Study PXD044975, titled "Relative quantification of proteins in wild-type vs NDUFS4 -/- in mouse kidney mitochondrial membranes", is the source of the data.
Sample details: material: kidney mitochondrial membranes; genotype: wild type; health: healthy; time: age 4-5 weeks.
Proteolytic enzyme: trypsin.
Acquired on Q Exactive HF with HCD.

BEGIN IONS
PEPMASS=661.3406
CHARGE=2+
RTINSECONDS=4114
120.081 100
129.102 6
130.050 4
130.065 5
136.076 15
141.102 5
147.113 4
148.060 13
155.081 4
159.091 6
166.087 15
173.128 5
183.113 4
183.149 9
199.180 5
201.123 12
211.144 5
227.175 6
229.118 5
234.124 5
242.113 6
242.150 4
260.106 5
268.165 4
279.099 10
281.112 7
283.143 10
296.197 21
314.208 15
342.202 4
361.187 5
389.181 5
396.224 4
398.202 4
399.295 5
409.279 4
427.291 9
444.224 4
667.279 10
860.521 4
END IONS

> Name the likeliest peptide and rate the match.
ISLLLDPGSFME [very strong, 99%]

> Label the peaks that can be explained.
120.081 is Imm-F | 130.050 is y1-H2O | 148.060 is y1 | 155.081 is internal-PG | 173.128 is a2 | 183.113 is b2-H2O | 199.180 is internal-LL-CO | 201.123 is b2 | 227.175 is internal-LL | 229.118 is internal-LD | 242.113 is internal-PGS | 279.099 is y2 | 296.197 is b3-H2O | 314.208 is b3 | 342.202 is internal-LLD | 389.181 is internal-PGSF | 399.295 is a4 | 409.279 is b4-H2O | 427.291 is b4 | 667.279 is y6

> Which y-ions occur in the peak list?
y1, y2 and y6.